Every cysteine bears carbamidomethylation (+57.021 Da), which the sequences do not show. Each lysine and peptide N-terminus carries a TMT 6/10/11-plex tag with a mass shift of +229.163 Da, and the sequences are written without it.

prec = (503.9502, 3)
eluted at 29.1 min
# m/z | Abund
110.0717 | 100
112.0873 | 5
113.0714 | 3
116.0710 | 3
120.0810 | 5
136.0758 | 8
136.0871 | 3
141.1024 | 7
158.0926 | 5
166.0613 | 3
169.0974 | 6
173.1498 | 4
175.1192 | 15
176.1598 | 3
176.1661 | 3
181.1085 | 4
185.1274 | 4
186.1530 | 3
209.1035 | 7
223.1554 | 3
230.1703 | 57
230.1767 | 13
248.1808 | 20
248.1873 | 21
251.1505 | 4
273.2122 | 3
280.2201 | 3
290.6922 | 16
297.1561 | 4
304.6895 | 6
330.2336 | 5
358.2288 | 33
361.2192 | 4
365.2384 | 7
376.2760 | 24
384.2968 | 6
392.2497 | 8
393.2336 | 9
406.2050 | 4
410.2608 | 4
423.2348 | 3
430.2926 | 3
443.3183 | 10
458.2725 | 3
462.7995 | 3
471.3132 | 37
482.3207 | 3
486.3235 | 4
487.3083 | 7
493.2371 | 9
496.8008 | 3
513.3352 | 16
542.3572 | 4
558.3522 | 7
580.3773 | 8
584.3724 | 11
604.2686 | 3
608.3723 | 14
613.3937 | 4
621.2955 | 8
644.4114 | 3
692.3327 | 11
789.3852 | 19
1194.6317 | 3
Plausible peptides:
1. QIHLPAQSGSSR, 99%
Modified residues: only the fixed ones | Elemental formula: C61[13C]4H109N20[15N]O20 | Calculated monoisotopic mass: 1508.8262 Da | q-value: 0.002 | Taxon: Homo sapiens | Residues whose order the peaks leave open: G9-S11
What each peak is:
imm. H	110.0717
whole tag	230.1703
b2	471.3132
b1	358.2288
y8	789.3852
y1	175.1192
b3	608.3723
y7	692.3327
a2	443.3183
y5	493.2371
y6	621.2955
a3	580.3773
int PA-CO	141.1024
int PA	169.0974
b3++	304.6895
a1	330.2336
y1-NH3	158.0926
imm. R-NH3	112.0873
int IH	251.1505
int PAQ	297.1561
y4	406.2050
y6-NH3	604.2686
int IH-CO	223.1554

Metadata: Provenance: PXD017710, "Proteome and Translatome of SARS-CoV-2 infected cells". Sampled organism(s): Homo sapiens. Experimental condition: run type: fraction series; material: cells; fraction: 8. Digestion protease: trypsin. Fragmentation was carried out by HCD, with Q Exactive HF as the instrument.